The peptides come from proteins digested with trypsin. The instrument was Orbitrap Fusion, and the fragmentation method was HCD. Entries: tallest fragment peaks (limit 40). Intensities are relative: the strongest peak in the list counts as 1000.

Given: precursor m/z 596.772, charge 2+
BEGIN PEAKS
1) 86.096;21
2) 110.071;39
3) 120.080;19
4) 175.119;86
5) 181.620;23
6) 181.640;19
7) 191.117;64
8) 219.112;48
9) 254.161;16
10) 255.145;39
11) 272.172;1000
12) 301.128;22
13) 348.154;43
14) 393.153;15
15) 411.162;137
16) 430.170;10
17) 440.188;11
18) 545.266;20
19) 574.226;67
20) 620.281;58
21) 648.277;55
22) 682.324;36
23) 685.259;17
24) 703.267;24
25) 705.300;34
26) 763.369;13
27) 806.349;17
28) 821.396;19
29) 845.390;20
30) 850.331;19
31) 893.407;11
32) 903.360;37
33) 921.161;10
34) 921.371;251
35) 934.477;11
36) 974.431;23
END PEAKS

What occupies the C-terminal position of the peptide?
The residue is arginine (R).

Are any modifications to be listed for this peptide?
No reportable modification.

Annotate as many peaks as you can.
y1 +R 175.119, y2 +P 272.172, y5 +GTD 545.266, y6 +H 682.324, y7 +Y 845.390, y8 +E 974.431, b2 +AF 219.112, b3 +E 348.154, b5 +YH 648.277, b6 +G 705.300, b7 +T 806.349, b8 +D 921.371, y2-H2O 254.161, y2-NH3 255.145, b8-H2O 903.360, a2 191.117, a5 620.281, internal-YH 301.128, internal-HGTD 411.162, internal-EYH 430.170, immonium H 110.071, immonium F 120.080

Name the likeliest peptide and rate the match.
1. AFEYHGTDPR - firm, 99%

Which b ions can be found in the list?
b2, b3, b5, b6, b7 and b8.

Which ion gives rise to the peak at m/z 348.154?
It is b3 at m/z 348.154: the first 3 residues (AFE), charge 1+.

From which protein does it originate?
Flavone 3'-O-methyltransferase 1 (OMT1, Q9FK25), residues 160 to 169; the same sequence is also encoded elsewhere (other genes: 1).